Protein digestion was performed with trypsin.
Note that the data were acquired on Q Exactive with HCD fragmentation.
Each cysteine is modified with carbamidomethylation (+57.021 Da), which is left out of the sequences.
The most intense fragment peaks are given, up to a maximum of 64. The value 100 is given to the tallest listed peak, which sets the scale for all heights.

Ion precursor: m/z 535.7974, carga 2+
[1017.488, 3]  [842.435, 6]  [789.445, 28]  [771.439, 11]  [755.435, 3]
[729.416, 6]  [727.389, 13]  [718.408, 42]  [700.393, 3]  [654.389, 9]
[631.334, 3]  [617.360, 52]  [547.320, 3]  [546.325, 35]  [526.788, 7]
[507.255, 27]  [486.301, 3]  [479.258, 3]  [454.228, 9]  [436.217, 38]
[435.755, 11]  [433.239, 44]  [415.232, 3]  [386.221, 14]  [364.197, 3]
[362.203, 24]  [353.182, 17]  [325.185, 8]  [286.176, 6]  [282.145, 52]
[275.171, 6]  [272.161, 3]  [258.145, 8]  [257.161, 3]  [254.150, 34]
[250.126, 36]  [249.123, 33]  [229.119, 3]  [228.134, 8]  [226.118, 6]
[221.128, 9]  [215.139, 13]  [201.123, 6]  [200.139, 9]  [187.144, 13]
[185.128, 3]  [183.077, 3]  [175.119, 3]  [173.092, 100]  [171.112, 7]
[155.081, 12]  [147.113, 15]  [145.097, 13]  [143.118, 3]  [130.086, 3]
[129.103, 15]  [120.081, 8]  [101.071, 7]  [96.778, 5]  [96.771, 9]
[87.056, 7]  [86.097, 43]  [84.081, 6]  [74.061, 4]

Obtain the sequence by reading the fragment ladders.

The precursor appears at m/z 535.7974 with charge 2+; its neutral mass is 1069.580 Da.

y ladder as read from the C-terminus, with water plus a proton (19.018) as the base:
y1 147.113: +128.095 = K
y2 275.171: +128.058 = Q
y3 362.203: +87.032 = S
y4 433.239: +71.036 = A
y5 546.325: +113.086 = L/I
y6 617.360: +71.035 = A
y7 718.408: +101.048 = T
y8 789.445: +71.037 = A
Last y ion to MH+: 281.14 = residues not identified by this step

Here is the b series, read from the N-terminus and starting from a proton (1.007):
b(n) 183.077: +182.070 = residues not identified by this step
b(n) 282.145: +99.068 = V
b(n) 353.182: +71.037 = A
b(n) 454.228: +101.046 = T

What the steps support is [gap 182.070]VATALASQK; they leave the rest open. I and L are not distinguished.

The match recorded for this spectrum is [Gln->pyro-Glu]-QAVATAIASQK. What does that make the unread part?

[Gln->pyro-Glu]-QA weighs 182.069, for the gap of 182.070.
Peptide mass: 1069.577 Da (calculated).

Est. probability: 0.99
Peaks accounted for: {"y1": 147.113, "y2": 275.171, "y3": 362.203, "y4": 433.239, "y5": 546.325, "y6": 617.360, "y7": 718.408, "y8": 789.445, "b2": 183.077, "b3": 282.145, "b4": 353.182, "b5": 454.228, "y1-H2O": 129.103, "y1-NH3": 130.086, "y2-H2O": 257.161, "y2-NH3": 258.145, "y4-H2O": 415.232, "y7-H2O": 700.393, "y8-H2O": 771.439, "y8-H2O++": 386.221, "y9-H2O++": 435.755, "b5-H2O": 436.217, "b6-H2O": 507.255, "a2": 155.081, "a3": 254.150, "a4": 325.185, "precursor-H2O++": 526.788, "internal AV-CO": 143.118, "internal AT-CO": 145.097, "internal AV": 171.112, "internal AT": 173.092, "internal AI": 185.128, "internal VAT": 272.161, "internal TAI": 286.176, "immonium T": 74.061, "immonium K-NH3": 84.081, "immonium L/I": 86.097, "immonium Q": 101.071}